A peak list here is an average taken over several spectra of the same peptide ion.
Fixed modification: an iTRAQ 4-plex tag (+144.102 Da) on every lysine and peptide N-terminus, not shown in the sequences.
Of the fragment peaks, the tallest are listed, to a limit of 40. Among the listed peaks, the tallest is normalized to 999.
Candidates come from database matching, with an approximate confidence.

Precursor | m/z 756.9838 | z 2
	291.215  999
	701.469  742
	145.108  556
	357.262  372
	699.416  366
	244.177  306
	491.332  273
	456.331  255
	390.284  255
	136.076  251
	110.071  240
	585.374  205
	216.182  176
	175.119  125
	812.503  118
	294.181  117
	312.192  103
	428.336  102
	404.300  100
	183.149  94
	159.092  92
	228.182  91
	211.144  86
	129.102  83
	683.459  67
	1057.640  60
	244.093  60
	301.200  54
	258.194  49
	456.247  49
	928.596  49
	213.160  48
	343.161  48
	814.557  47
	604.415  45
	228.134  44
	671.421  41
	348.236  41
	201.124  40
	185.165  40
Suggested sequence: VLVENIPLTVK - firm, 99%
Modified residues: only the fixed ones; Elemental formula: C65[13C]6H125N15[15N]2O18; Monoisotopic mass: 1511.9531 Da; Explained intensity: 84%; Bond coverage: 10 of 10; Residues the ladder does not order: none
Fragment ions: cleaved tag = 145.108, internal IP-CO = 183.149, internal LV-CO = 185.165, internal TV = 201.124, internal IP = 211.144, internal LV = 213.160, a1 = 216.182, internal NI = 228.134, internal EN = 244.093, b1 = 244.177, y1 = 291.215, internal PLT-H2O = 294.181, internal PLT = 312.192, internal VEN = 343.161, b2 = 357.262, y2 = 390.284, a3 = 428.336, internal LVEN = 456.247, b3 = 456.331, y3 = 491.332, b4 = 585.374, y4 = 604.415, a5 = 671.421, y5-H2O = 683.459, b5 = 699.416, y5 = 701.469, b6 = 812.503, y6 = 814.557, y7 = 928.596, y8 = 1057.640

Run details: The origin of the sample is Plasmodium falciparum. Ion dissociation was performed by HCD.